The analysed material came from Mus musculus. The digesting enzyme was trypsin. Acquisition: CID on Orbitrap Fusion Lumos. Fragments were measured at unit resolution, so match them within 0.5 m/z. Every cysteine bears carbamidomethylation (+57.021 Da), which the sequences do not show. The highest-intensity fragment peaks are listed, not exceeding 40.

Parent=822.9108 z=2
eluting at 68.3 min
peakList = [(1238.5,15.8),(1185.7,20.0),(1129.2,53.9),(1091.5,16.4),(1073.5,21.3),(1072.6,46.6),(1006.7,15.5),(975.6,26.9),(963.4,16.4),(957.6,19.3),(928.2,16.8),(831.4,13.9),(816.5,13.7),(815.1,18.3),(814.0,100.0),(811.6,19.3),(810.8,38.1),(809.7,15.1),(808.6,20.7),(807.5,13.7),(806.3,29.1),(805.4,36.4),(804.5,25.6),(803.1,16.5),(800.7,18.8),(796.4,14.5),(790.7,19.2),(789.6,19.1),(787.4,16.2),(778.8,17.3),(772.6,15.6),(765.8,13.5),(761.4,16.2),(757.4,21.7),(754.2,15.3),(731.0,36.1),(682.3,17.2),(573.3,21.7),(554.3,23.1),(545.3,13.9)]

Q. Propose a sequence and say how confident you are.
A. ALM[+15.9949]QLDFQQFLM[+15.9949]K (confidence 0.99)

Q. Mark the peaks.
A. 814.0 parent-H2O++, 1072.6 y8+, 810.8 y6+, 731.0 y11++, 554.3 y4+, 573.3 b5+, 1185.7 y9+, 811.6 y6+ iso1, 957.6 y7+, 682.3 y5+, 963.4 b8+, 1091.5 b9+, 787.4 y12++, 1238.5 b10+, 545.3 a5+

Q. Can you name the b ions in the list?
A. b5, b8, b9 and b10.

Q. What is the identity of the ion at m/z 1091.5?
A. At m/z 1091.5 the ion is b9+, which denotes the first 9 residues (ALMQLDFQQ), charge 1+.

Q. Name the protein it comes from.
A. Syndetin (Vps50, Q8CI71), residues 875 to 887.

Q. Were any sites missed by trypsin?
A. Missed sites: 0.